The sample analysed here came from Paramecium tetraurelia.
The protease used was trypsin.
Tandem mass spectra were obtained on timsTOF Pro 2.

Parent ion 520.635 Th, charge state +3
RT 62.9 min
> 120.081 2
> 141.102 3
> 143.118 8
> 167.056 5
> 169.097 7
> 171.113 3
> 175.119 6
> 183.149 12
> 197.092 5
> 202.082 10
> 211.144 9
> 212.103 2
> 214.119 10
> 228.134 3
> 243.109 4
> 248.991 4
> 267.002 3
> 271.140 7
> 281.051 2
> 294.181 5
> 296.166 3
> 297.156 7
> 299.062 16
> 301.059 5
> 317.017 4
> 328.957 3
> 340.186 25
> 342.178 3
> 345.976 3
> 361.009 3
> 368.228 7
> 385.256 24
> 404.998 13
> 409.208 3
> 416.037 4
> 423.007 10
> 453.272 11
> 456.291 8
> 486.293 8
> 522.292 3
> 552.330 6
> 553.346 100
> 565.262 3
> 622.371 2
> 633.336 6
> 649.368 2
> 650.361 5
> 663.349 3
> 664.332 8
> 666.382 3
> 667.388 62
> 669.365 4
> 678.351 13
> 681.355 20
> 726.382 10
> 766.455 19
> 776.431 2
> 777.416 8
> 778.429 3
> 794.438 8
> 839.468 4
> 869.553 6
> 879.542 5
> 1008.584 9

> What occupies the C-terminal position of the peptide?
Arginine, i.e. R.

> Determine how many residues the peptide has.
Peptide length = 15 residues.

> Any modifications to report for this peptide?
No, nothing to report.

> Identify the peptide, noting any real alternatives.
VNGAPIELVNPAPLR
Confidence in the match: near certain, 99%
Runners-up: n/a

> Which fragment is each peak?
175.119: y1, 385.256: y3, 456.291: y4, 553.346: y5, 667.388: y6, 766.455: y7, 879.542: y8, 1008.584: y9, 214.119: b2, 271.140: b3, 342.178: b4, 681.355: b7, 794.438: b8, 368.228: y3-NH3, 650.361: y6-NH3, 552.330: y10-H2O++, 197.092: b2-NH3, 663.349: b7-H2O, 664.332: b7-NH3, 776.431: b8-H2O, 777.416: b8-NH3, 141.102: AP-CO internal, 169.097: AP internal, 183.149: PI-CO internal, 211.144: PI internal, 212.103: NP internal, 243.109: NGA internal, 340.186: PIE internal, 453.272: PIEL internal, 666.382: PIELVN internal

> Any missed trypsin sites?
No.